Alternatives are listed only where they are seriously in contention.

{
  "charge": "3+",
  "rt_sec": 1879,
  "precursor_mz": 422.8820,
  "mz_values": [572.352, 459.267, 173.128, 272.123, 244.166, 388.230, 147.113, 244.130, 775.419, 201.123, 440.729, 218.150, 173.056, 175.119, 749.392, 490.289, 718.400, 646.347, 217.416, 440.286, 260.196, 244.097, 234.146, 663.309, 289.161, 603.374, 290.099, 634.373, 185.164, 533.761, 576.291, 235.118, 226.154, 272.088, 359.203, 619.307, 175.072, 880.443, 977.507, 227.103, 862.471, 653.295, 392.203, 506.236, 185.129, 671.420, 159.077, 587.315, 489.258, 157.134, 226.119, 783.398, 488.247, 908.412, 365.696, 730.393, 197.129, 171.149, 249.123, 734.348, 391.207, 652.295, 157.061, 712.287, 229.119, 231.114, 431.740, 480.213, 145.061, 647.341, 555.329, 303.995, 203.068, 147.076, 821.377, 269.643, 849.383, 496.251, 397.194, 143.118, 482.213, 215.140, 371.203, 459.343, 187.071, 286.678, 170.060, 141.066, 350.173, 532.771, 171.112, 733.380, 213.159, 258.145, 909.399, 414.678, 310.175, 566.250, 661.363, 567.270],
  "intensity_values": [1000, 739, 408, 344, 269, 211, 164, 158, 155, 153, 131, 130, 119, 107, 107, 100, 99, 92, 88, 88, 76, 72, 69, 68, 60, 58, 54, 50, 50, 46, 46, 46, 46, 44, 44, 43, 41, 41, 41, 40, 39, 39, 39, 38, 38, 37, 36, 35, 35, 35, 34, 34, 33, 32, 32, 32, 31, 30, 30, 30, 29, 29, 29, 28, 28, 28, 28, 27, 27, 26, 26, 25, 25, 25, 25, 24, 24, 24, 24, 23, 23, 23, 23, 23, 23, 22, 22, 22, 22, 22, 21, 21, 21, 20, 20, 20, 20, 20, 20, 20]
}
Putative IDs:
- SLGEPHAELDAK (confidence 0.99)
Molecular formula: C54H87N15O20; Precursor error: -0.8 ppm; Organism: Bos taurus; Observed mass: 1265.624 Da
Assignments: 173.128 a2; 147.113 y1; 201.123 b2; 440.729 y8^2; 218.150 y2; 646.347 y6; 533.761 y10^2; 880.443 y8; 392.203 y7^2; 783.398 y7; 821.377 b8; 496.251 y9-H2O^2; 258.145 b3

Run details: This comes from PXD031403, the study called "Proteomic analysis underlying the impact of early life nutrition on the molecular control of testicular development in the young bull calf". Sampled organism(s): Bos taurus. Recorded for this sample: material: testes parenchyma. Enzyme used for proteolysis: trypsin. For these measurements the instrument was Q Exactive and fragmentation was done by HCD.